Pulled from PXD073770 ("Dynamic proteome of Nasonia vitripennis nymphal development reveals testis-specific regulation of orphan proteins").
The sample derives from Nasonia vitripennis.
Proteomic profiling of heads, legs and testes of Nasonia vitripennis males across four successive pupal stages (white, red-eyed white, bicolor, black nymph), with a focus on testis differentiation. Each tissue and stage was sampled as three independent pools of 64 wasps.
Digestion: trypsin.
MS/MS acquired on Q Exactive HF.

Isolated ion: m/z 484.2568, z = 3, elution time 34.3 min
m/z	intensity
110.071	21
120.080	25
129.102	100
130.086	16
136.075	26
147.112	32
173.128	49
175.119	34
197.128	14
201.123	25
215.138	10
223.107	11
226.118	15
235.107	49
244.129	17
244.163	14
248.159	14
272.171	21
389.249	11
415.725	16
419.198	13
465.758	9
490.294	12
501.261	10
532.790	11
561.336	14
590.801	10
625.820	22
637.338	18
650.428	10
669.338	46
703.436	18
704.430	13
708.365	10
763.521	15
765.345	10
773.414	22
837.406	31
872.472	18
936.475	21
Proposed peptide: LSADKVEM(ox)ATLTR
Assignment confidence: very high, 99%
Modifications: oxidation on M8; Mass error: -0.8 ppm; Bond coverage: 10 of 12; Protein match: Proteasome subunit alpha type (A0A7M7QWT6); Location: 206-218; Species: Nasonia vitripennis; Order not fixed by the main ion series: A3-D4, L11-T12
Peak identities: 175.119 [y1], 389.249 [y3], 490.294 [y4], 561.336 [y5], 708.365 [y6], 837.406 [y7], 936.475 [y8], 532.790 [y9^2+], 625.820 [y11^2+], 669.338 [y12^2+], 201.123 [b2], 773.414 [y7-CH4SO], 637.338 [y12-CH4SO^2+], 173.128 [a2], 244.163 [a3]